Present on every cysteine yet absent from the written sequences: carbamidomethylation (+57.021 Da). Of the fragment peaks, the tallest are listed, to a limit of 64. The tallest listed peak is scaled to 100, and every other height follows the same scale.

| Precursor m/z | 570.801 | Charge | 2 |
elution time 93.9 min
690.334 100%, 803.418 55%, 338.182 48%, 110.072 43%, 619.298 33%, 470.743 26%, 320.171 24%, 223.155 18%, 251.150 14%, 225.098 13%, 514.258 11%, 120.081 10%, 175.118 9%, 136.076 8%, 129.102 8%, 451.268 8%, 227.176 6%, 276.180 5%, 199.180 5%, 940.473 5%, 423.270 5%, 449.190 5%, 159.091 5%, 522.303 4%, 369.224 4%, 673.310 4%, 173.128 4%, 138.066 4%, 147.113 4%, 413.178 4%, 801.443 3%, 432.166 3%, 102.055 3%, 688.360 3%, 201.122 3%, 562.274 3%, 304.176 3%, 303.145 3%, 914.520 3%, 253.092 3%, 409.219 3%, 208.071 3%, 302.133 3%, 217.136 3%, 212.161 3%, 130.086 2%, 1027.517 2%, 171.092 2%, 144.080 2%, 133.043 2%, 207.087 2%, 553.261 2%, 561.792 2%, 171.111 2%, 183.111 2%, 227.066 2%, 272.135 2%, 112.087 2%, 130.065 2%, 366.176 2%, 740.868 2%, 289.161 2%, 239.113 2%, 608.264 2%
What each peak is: y1 +R (175.118), y2 +N (289.161), y3 +C (449.190), y4 +L (562.274), y5 +G (619.298), y6 +A (690.334), y7 +I (803.418), y8 +H (940.473), y8++ (470.743), y9 +S (1027.517), y9++ (514.258), b2 +LS (201.122), b3 +H (338.182), b4 +I (451.268), b5 +A (522.303), y2-NH3 (272.135), y3-NH3 (432.166), y6-NH3 (673.310), b2-H2O (183.111), b3-H2O (320.171), a2 (173.128), a4 (423.270), p-H2O++ (561.792), internal-GL (171.111), internal-SH-H2O (207.087), internal-HI-CO (223.155), internal-SH (225.098), internal-HI (251.150), internal-SHIA (409.219), imm. H (110.072), imm. R-NH3 (112.087), imm. C(cam) (133.043)
First choice: LSHIAGLCNR
Conf.: very high, 99%
PTMs: only the fixed ones; Theoretical neutral mass: 1139.5870 Da; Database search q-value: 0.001; Protein: Sodium/potassium-transporting ATPase subunit alpha-3 (Atp1a3, Q6PIC6); Position in protein: 411-420; Peptide ends: one end was not made by the enzyme; Order not shown by the fragments: none

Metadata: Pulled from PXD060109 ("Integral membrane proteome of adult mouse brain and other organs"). The sample material stems from Mus musculus. Experimental condition: genotype: wild type; material: forebrain; extract: integral membrane fraction (carbonate-extracted); time: adult. Digestion of the proteins employed trypsin.